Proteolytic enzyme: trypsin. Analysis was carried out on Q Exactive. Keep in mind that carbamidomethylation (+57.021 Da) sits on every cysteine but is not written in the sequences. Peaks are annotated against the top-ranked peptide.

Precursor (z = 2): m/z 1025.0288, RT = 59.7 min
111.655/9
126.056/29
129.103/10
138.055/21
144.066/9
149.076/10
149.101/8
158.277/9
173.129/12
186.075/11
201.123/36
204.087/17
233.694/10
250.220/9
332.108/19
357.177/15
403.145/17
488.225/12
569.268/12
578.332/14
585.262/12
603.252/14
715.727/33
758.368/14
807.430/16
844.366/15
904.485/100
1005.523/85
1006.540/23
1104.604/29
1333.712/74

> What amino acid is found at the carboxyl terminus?
Lysine [K].

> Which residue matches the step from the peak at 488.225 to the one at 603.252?
It works out to 115.027, which fits aspartate (D) (residue mass 115.027).

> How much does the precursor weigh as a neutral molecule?
2048.043 Da, i.e. (m/z − 1.00728) × 2.

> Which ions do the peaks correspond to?
578.33 (y5) | 807.43 (y7) | 904.49 (y8) | 1005.52 (y9) | 1104.60 (y10) | 1333.71 (y12) | 201.12 (b2) | 488.23 (b5) | 603.25 (b6) | 129.10 (y1-H2O) | 585.26 (b6-H2O) | 173.13 (a2) | 332.11 (int(SED)) | 403.15 (int(ASED))

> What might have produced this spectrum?
1) SLASEDITQVTPTQGFNIK	secure, 99%

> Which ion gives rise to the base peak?
m/z 904.485: y8, the last 8 residues (PTQGFNIK), charge 1+.

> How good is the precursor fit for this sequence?
m/z calculated: 1025.0286. Resulting error: +0.2 ppm.